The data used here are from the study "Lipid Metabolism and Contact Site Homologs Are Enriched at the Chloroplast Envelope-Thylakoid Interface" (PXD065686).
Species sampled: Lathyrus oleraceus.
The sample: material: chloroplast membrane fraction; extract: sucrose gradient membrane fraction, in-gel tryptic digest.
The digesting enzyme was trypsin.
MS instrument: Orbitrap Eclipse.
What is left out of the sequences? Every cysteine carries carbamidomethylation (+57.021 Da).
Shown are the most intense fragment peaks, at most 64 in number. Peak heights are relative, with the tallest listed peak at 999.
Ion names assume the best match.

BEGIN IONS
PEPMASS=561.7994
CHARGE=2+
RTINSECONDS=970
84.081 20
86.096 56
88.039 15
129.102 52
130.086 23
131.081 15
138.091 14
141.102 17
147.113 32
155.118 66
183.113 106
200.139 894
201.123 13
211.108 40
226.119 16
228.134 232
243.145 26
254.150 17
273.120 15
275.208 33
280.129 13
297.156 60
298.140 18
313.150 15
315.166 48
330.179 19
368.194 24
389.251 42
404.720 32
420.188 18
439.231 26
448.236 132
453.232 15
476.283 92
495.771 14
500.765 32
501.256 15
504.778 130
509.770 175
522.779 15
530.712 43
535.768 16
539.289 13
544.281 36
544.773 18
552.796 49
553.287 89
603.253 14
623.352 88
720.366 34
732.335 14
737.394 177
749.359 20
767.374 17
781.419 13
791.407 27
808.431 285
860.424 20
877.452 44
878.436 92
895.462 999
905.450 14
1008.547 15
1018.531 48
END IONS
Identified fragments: y1 +K = 147.113; y2 +K = 275.208; y3 +N = 389.251; y4 +S = 476.283; y5 +F = 623.352; y6 +N = 737.394; y7 +A = 808.431; y7 2+ = 404.720; y8 +S = 895.462; y8 2+ = 448.236; y9 +L = 1008.547; y9 2+ = 504.778; b2 +NL = 228.134; b3 +S = 315.166; y1-H2O = 129.102; y1-NH3 = 130.086; y6-NH3 = 720.366; y7-NH3 = 791.407; y8-H2O = 877.452; y8-NH3 = 878.436; y8-H2O 2+ = 439.231; y9-H2O 2+ = 495.771; b2-NH3 = 211.108; b3-H2O = 297.156; b3-NH3 = 298.140; b4-H2O = 368.194; a2 = 200.139; parent-H2O 2+ = 552.796; parent-NH3 2+ = 553.287; int LS-H2O = 183.113; int LS = 201.123; int NK = 243.145; int SAN = 273.120; int SNK = 330.179; int SANF = 420.188; immonium K-NH3 = 84.081; immonium L/I = 86.096
Putative peptide: NLSANFSNKK
Probability: 99%
Other contenders: none
Mass error: +1.2 ppm | Cleavages seen: 9 of 9 | From protein: AT1G65230-like protein (KIW84_033412, A0A9D4XWK2) | Species: Pisum sativum | Observed mass: 1121.584 Da